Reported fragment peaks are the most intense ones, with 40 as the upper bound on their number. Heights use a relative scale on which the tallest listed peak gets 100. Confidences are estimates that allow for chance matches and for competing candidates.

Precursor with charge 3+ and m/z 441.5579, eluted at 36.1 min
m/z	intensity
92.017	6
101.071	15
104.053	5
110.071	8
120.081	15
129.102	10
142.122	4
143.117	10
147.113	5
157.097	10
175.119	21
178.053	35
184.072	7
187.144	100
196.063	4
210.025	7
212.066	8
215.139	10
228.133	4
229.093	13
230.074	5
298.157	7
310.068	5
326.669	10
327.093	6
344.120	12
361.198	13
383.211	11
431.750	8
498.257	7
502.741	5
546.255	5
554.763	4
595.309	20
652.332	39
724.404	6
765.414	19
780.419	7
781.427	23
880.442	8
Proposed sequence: TLNNDLGPHWR [99%]
Precursor error: -0.7 ppm
Bond coverage: 8 of 10
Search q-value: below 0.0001
Precursor neutral mass: 1321.652 Da
Ions assigned: 175.119 = y1 +R; 361.198 = y2 +W; 498.257 = y3 +H; 595.309 = y4 +P; 298.157 = y4^2; 652.332 = y5 +G; 326.669 = y5^2; 765.414 = y6 +L; 383.211 = y6^2; 880.442 = y7 +D; 554.763 = y9^2 +NN; 215.139 = b2 +TL; 546.255 = y9-NH3^2; 187.144 = a2; 228.133 = int. LN; 229.093 = int. NN; 344.120 = int. NND; 110.071 = imm H

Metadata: Species sampled: Rattus norvegicus. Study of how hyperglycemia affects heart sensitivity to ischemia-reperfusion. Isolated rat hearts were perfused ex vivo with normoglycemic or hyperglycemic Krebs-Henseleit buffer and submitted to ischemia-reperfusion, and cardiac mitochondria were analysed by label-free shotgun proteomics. Sample details: material: cardiac mitochondria; treatment: ex vivo ischemia-reperfusion; medium: hyperglycemic Krebs-Henseleit buffer. The proteins had been digested by trypsin. Run on Q Exactive HF.